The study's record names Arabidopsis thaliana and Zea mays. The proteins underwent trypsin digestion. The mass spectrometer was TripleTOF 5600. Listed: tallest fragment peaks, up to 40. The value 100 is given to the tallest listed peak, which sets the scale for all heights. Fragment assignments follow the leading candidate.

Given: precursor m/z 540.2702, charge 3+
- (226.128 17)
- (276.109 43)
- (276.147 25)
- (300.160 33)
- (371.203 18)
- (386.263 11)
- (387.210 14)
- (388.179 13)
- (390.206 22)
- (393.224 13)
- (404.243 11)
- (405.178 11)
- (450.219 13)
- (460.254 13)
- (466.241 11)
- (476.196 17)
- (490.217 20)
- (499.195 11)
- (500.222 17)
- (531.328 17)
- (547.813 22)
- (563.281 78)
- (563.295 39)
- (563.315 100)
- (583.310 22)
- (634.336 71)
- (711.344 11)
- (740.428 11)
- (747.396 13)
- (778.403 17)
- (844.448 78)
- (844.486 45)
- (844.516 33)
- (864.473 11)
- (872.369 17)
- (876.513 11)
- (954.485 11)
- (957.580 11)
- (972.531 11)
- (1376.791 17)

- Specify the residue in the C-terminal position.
  Arginine, R.

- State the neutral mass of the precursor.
  By the relation M = (m/z − 1.00728) × 3, M is 1617.789 Da.

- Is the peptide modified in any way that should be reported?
  Yep: acetylation on the N-terminus and oxidation on M6.

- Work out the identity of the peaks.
  466.24 y4+, 563.30 y5+, 634.34 y6+, 747.40 y7+, 844.49 y8+, 972.53 y9+, 300.16 b3+, 371.20 b4+, 500.22 b5+, 872.37 b8+

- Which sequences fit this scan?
  (ac)-ASVAEM(ox)QPLAPAGYR (firm)

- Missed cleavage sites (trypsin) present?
  None.